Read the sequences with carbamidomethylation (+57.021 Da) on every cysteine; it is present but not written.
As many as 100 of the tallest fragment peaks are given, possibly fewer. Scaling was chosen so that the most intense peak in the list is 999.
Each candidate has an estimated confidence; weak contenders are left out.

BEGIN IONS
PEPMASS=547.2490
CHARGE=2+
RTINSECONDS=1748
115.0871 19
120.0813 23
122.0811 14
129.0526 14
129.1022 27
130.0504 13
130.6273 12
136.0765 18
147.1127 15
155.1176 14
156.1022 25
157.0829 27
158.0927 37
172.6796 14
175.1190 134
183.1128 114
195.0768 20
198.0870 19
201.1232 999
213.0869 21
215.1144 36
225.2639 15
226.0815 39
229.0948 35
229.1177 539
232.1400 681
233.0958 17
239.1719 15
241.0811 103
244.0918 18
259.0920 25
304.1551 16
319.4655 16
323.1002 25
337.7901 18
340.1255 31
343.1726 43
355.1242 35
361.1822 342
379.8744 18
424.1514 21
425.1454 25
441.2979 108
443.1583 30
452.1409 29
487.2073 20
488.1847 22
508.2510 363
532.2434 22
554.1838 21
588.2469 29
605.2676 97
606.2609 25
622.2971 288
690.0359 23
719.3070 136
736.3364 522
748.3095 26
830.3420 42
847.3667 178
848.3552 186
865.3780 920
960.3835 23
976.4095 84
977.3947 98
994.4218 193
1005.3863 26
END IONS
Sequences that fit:
1) VEENNFEGR | 0.99
Calculated mass: 1092.4836 Da; Error: -0.1 ppm
Peak labels:
immonium F	120.08
y1-NH3	158.09
y1	175.12
a2	201.12
y2-NH3	215.11
int. EN-H2O	226.08
int. NN	229.09
b2	229.12
y2	232.14
int. EE-H2O	241.08
int. EN	244.09
int. EE	259.09
y3-H2O	343.17
y3	361.18
y4	508.25
y5-NH3	605.27
y5	622.30
y6-NH3	719.31
y6	736.34
y7-H2O	847.37
y7-NH3	848.36
y7	865.38
y8-H2O	976.41
y8-NH3	977.39
y8	994.42

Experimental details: The biological source of the sample is Homo sapiens. Frag. method: HCD.